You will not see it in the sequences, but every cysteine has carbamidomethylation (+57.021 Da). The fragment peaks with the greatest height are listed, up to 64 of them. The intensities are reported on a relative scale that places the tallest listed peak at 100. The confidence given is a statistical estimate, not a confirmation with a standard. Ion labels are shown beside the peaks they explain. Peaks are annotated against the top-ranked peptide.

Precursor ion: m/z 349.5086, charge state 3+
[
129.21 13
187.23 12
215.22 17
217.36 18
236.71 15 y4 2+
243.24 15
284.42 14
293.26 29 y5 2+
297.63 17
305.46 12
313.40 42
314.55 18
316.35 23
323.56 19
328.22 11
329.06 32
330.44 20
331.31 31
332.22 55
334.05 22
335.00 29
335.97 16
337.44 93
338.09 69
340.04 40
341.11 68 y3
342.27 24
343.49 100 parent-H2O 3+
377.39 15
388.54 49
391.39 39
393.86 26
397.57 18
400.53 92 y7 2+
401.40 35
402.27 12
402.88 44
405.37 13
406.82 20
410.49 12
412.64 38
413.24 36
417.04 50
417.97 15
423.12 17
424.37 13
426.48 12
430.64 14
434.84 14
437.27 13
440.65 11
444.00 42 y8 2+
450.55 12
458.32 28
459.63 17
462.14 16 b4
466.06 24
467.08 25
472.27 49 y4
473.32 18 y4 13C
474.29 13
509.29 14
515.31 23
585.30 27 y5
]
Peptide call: CSTILMHGK
Conf.: 0.99
Elemental formula: C43H75N13O13S2 | Theoretical neutral mass: 1045.5049 Da | Precursor error: -0.9 ppm | Matched intensity: 25% | Cleavages seen: 5 of 8 | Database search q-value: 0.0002 | Observed mass: 1045.504 Da | Order not shown by the fragments: T3-I4, H7-K9

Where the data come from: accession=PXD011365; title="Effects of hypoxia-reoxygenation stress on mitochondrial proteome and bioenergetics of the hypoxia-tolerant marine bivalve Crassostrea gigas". The sample was taken from Magallana gigas. Conditions of this sample: material: gill mitochondria; extract: phosphoprotein-enriched mitochondrial proteins. The digestion used trypsin. Expect fragment mass errors of up to 0.5 m/z.